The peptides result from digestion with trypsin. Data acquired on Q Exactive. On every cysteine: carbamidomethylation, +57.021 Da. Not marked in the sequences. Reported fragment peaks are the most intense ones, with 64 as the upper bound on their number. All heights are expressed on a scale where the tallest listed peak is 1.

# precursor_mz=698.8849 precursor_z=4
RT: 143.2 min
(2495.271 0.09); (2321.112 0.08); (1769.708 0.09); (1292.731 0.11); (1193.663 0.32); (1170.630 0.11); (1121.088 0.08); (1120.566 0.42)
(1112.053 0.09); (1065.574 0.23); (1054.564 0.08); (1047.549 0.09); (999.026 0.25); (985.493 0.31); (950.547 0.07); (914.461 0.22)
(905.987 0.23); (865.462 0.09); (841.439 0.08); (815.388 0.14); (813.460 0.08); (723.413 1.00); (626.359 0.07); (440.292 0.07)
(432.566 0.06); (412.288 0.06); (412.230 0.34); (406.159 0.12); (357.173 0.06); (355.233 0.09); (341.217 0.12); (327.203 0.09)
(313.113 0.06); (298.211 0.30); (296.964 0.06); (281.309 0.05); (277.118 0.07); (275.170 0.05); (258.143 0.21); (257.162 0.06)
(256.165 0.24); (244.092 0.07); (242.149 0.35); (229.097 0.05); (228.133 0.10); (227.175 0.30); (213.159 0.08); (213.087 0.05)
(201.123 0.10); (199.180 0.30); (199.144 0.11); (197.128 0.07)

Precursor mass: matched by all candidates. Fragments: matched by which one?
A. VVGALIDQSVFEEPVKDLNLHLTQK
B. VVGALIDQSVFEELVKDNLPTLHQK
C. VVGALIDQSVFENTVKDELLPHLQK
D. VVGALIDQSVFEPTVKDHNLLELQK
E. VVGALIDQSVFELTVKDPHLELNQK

B, VVGALIDQSVFEELVKDNLPTLHQK. How many b and y ions does each candidate match? 10 for A, 16 for B, 9 for C, 9 for D and 9 for E.

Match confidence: 99%
Fragment ions: 199.144: b2+; 199.180: LI-CO internal; 213.159: LV internal; 227.175: LI internal; 228.133: NL internal; 242.149: GAL internal; 244.092: DQ internal; 256.165: b3+; 257.162: y2-H2O+; 258.143: y2-NH3+; 275.170: y2+; 277.118: FE internal; 298.211: ALI internal; 327.203: b4+; 341.217: VGAL internal; 355.233: GALI internal; 406.159: FEE internal; 412.230: y3+; 412.288: a5+; 440.292: b5+; 626.359: y5+; 723.413: y6+; 865.462: y23+++; 905.987: y15++; 950.547: y8+; 999.026: y17++; 1047.549: y9-H2O+; 1054.564: y18-NH3++; 1065.574: y9+; 1112.053: y19-NH3++; 1120.566: y19++; 1193.663: y10+; 1292.731: y11+